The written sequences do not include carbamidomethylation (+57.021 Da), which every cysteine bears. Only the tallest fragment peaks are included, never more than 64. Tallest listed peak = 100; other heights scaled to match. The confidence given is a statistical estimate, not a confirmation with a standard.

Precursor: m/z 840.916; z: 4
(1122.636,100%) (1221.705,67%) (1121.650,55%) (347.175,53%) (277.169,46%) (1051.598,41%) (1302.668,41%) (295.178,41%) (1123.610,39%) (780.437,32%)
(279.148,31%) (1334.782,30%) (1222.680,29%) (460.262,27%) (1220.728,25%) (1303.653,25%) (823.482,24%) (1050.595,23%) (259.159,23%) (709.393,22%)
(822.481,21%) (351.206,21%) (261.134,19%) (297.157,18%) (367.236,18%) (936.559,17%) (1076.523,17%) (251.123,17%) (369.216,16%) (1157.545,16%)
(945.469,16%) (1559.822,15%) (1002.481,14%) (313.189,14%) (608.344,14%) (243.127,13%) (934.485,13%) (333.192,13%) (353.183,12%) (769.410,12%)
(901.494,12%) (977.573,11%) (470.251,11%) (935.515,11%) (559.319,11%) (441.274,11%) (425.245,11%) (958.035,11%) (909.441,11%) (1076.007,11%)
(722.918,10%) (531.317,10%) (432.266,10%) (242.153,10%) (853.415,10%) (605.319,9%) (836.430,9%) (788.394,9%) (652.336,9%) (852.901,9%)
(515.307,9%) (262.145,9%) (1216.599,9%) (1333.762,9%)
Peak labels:
m/z 251.123: a2
m/z 262.145: y2
m/z 605.319: y5
m/z 788.394: y13^2
m/z 852.901: y14^2
m/z 909.441: y15^2
m/z 1002.481: y17^2
m/z 1076.007: y18^2
m/z 1157.545: y19^2
m/z 1302.668: y11
Candidates:
1. FMPIMQWLYFDALECLPEDKEVLTEDK	90%
Formula: C154H230N32O46S3; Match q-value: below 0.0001; From protein: Ubiquitin-like modifier-activating enzyme 1 (UBA1, P22314); Location: 417-443; Measured neutral mass: 3359.635 Da; Order not shown by the fragments: F1-L8, D11-A12, C15-L16, P17-V22, L23-E25, D26-K27

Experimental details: Organism: Homo sapiens. Recorded for this sample: strain: HK-2; material: cells. Protein digestion was performed with trypsin. Mass spectrometer: Q Exactive. Fragmentation method: HCD.